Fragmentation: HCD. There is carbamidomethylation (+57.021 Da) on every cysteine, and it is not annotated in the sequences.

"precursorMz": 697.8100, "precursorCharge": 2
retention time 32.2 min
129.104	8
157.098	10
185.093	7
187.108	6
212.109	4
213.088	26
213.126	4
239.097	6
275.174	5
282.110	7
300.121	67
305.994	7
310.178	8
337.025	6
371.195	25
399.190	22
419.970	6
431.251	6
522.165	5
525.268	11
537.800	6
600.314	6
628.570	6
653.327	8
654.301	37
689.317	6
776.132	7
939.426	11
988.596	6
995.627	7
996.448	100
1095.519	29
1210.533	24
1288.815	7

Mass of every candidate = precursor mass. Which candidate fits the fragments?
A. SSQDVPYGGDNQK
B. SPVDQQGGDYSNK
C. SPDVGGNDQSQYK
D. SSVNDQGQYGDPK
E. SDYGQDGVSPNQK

Which one? C, SPDVGGNDQSQYK. Matched b and y ions: 2 for A, 5 for B, 11 for C, 1 for D and 2 for E.

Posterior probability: 0.90
Labelled peaks: y1-H2O = 129.10, a2 = 157.10, b2 = 185.09, internal PD = 213.09, b3-H2O = 282.11, b3 = 300.12, y2 = 310.18, a4 = 371.20, b4 = 399.19, y4 = 525.27, y5 = 653.33, y12^2 = 654.30, y8 = 939.43, y9 = 996.45, y10 = 1095.52, y11 = 1210.53